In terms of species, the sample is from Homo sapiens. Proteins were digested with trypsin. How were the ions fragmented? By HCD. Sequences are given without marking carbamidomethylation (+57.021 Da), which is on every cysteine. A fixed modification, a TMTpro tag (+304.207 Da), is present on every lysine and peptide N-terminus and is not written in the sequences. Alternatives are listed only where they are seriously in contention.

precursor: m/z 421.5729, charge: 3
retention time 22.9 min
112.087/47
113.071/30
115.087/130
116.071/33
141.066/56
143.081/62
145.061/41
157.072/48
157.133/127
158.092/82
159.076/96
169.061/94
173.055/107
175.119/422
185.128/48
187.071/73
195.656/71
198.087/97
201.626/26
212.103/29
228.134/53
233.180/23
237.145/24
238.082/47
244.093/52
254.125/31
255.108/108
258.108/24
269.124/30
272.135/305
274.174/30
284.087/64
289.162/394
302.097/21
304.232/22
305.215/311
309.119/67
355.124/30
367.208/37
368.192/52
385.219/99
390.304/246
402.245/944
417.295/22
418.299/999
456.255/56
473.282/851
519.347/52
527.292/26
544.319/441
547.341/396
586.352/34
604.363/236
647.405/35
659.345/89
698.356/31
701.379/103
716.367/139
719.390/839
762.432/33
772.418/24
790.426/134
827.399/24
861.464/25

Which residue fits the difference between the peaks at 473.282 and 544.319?
The spacing comes out at 71.037. That corresponds to alanine (A), residue mass 71.037.

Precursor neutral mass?
Subtract 1.00728 from the m/z and multiply the result by 3: 1261.697 Da.

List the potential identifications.
LEGDAALNR - 0.99

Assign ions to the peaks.
175.119: y1 | 289.162: y2 | 402.245: y3 | 201.626: y3++ | 473.282: y4 | 237.145: y4++ | 544.319: y5 | 659.345: y6 | 716.367: y7 | 418.299: b1 | 547.341: b2 | 604.363: b3 | 719.390: b4 | 790.426: b5 | 861.464: b6 | 158.092: y1-NH3 | 272.135: y2-NH3 | 385.219: y3-NH3 | 456.255: y4-NH3 | 527.292: y5-NH3 | 698.356: y7-H2O | 827.399: y8-H2O | 586.352: b3-H2O | 701.379: b4-H2O | 772.418: b5-H2O | 390.304: a1 | 519.347: a2 | 762.432: a5 | 115.087: int(AA-CO) | 143.081: int(AA) | 145.061: int(GD-CO) | 157.133: int(AL-CO) | 159.076: int(EG-CO) | 169.061: int(EG-H2O) | 173.055: int(GD) | 185.128: int(AL) | 187.071: int(EG) | 228.134: int(LN) | 244.093: int(GDA) | 258.108: int(DAA) | 284.087: int(EGD-H2O) | 302.097: int(EGD) | 112.087: imm R-NH3 | 305.215: tag ion